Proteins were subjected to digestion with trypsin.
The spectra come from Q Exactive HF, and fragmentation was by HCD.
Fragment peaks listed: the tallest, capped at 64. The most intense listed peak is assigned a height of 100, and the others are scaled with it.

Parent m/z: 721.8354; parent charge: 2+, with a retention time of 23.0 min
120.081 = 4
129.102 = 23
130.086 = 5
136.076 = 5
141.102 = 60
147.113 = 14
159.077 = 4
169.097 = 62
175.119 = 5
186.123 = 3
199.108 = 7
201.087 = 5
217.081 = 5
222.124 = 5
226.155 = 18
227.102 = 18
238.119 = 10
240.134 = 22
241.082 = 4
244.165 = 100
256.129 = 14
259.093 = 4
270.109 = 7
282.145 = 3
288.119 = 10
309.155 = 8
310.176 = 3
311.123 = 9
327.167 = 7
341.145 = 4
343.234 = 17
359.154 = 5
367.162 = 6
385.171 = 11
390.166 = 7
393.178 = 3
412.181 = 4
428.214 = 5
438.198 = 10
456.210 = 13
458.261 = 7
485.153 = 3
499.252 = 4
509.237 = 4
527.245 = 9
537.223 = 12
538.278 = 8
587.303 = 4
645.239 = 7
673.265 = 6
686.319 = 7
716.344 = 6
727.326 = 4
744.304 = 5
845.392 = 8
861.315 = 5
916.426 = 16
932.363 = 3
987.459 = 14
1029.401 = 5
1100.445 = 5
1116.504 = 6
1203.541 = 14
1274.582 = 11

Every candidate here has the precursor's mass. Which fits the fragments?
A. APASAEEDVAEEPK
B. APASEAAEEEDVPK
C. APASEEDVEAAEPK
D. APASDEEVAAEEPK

APASEAAEEEDVPK, choice B. Number of matched b and y ions: 11 for A, 20 for B, 11 for C and 9 for D.

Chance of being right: 99%
Labelled peaks:
y1-18: 129.102
y1-17: 130.086
a2: 141.102
y1: 147.113
int(AS): 159.077
b2: 169.097
int(EA): 201.087
int(SE): 217.081
b3-18: 222.124
y2-18: 226.155
int(PAS-18): 238.119
b3: 240.134
int(EE-18): 241.082
y2: 244.165
int(PAS): 256.129
int(EE): 259.093
int(ASE-18): 270.109
int(ASE): 288.119
b4-18: 309.155
b4: 327.167
y3: 343.234
int(ASEA): 359.154
int(PASE): 385.171
a5: 428.214
b5-18: 438.198
b5: 456.210
y4: 458.261
a6: 499.252
b6-18: 509.237
b6: 527.245
y5: 587.303
y13^2: 686.319
y6: 716.344
b8: 727.326
y7: 845.392
y8: 916.426
y9: 987.459
b11: 1100.445
y10: 1116.504
y11: 1203.541
y12: 1274.582